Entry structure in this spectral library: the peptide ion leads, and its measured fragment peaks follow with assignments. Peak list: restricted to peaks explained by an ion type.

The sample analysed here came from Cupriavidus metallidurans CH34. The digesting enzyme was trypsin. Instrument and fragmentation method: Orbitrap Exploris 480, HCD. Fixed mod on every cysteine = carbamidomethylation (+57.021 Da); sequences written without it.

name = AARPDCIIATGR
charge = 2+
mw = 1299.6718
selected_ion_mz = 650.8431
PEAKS
#1 143.0814 | 430 <b2>
#2 158.0924 | 131 <y1-NH3>
#3 175.1188 | 307 <y1>
#4 215.1143 | 107 <y2-NH3>
#5 232.1396 | 67 <y2>
#6 271.1862 | 59 <a3>
#7 282.1553 | 82 <b3-NH3>
#8 299.1824 | 443 <b3>
#9 316.1607 | 130 <y3-NH3>
#10 404.2227 | 129 <y4>
#11 501.7541 | 131 <y9++>
#12 511.2620 | 518 <b5>
#13 571.2926 | 243 <y10-NH3++>
#14 630.3884 | 66 <y6>
#15 642.3307 | 74 <p-NH3++>
#16 671.2955 | 113 <b6>
#17 784.3749 | 207 <b7>
#18 790.4222 | 600 <y7>
#19 869.4612 | 73 <a8>
#20 897.4618 | 167 <b8>
#21 905.4531 | 101 <y8>
#22 940.4980 | 63 <a9>
#23 968.4976 | 191 <b9>
#24 1002.5023 | 1000 <y9>
#25 1126.5679 | 87 <b11>
Est. probability: 0.99

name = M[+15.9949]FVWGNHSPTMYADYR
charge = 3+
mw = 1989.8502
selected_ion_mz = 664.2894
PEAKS
#1 159.0925 | 122 <imm(W)>
#2 175.1192 | 269 <y1>
#3 338.1816 | 1000 <y2>
#4 524.2476 | 187 <y4>
#5 687.3135 | 144 <y5>
#6 919.4146 | 152 <y7>
#7 922.4253 | 114 <y15++>
#8 1016.4506 | 479 <y8>
#9 1103.4828 | 362 <y9>
Est. probability: 0.90

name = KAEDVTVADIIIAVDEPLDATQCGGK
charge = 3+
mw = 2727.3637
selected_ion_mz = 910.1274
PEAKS
#1 201.1237 | 254 <internal VT>
#2 211.1439 | 280 <internal PL>
#3 229.1184 | 100 <internal DI>
#4 245.0773 | 143 <internal ED>
#5 261.1553 | 140 <y3>
#6 286.1407 | 149 <internal VAD>
#7 326.1726 | 175 <internal PLD>
#8 387.1893 | 130 <internal TVAD>
#9 413.2385 | 165 <internal ADII>
#10 421.1860 | 240 <y4>
#11 521.7745 | 199 <b10++>
#12 523.7542 | 252 <y10++>
#13 532.2251 | 140 <y5-NH3>
#14 543.2750 | 103 <b5>
#15 578.3137 | 288 <b11++>
#16 644.3221 | 114 <b6>
#17 650.2933 | 324 <y6>
#18 721.3262 | 376 <y7>
#19 743.3857 | 163 <b7>
#20 836.3557 | 285 <y8>
#21 929.4575 | 818 <b9>
#22 949.4330 | 105 <y9>
#23 1042.5413 | 1000 <b10>
#24 1046.4913 | 938 <y10>
#25 1155.6238 | 819 <b11>
#26 1175.5387 | 224 <y11>
#27 1191.5944 | 277 <y23-H2O++>
#28 1290.5718 | 432 <y12>
#29 1389.6343 | 279 <y13>
#30 1460.6748 | 198 <y14>
Est. probability: 0.99

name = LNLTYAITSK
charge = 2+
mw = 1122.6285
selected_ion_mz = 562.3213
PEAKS
#1 129.1021 | 314 <y1-H2O>
#2 130.0862 | 134 <y1-NH3>
#3 136.0754 | 444 <imm(Y)>
#4 147.1125 | 209 <y1>
#5 200.1392 | 291 <a2>
#6 211.1068 | 268 <b2-NH3>
#7 228.1338 | 1000 <b2>
#8 234.1443 | 197 <y2>
#9 335.1918 | 495 <y3>
#10 336.1535 | 222 <internal TYA>
#11 425.2404 | 80 <b4-NH3>
#12 448.2777 | 196 <y4>
#13 449.2355 | 182 <internal LTYA>
#14 519.3163 | 267 <y5>
#15 682.3770 | 444 <y6>
#16 783.4217 | 468 <y7>
#17 896.5101 | 231 <y8>
#18 1010.5443 | 111 <y9>
Est. probability: 0.99

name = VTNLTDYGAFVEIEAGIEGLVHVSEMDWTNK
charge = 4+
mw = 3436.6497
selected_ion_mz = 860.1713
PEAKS
#1 237.1339 | 183 <internal VH>
#2 243.1330 | 556 <internal EI>
#3 244.1295 | 212 <y2-NH3>
#4 247.1438 | 213 <internal FV>
#5 258.1083 | 175 <internal EAG>
#6 261.1554 | 624 <y2>
#7 297.1550 | 323 <b3-H2O>
#8 300.1547 | 226 <internal GIE>
#9 315.1662 | 313 <b3>
#10 318.1809 | 1000 <internal AFV>
#11 329.1835 | 154 <internal TNL>
#12 362.2040 | 450 <y3>
#13 371.1897 | 146 <internal IEAG>
#14 376.1860 | 188 <internal FVE>
#15 411.2206 | 202 <b4-NH3>
#16 428.2570 | 169 <b4>
#17 548.2823 | 559 <y4>
#18 623.7780 | 213 <y10++>
#19 663.3054 | 179 <y5>
#20 758.3641 | 247 <y13++>
#21 794.3477 | 177 <y6>
#22 822.8871 | 250 <y14++>
#23 864.4052 | 187 <b8>
#24 907.9423 | 545 <y16++>
#25 917.4441 | 219 <b9-H2O>
#26 918.4217 | 282 <b9-NH3>
#27 935.4463 | 669 <b9>
#28 943.4595 | 414 <y17++>
#29 999.4715 | 156 <y18-NH3++>
#30 1007.9774 | 255 <y18++>
#31 1008.4836 | 371 <y18++ isotope>
#32 1010.4251 | 723 <y8>
#33 1064.5148 | 296 <y19++>
#34 1065.5045 | 425 <b10-NH3>
#35 1082.5106 | 528 <b10>
#36 1109.4930 | 441 <y9>
#37 1181.5732 | 147 <b11>
#38 1246.5509 | 904 <y10>
#39 1310.6268 | 234 <b12>
#40 1345.6227 | 325 <y11>
#41 1515.7290 | 206 <y13>
#42 1516.7361 | 250 <y13 isotope>
#43 1644.7756 | 178 <y14>
Est. probability: 0.99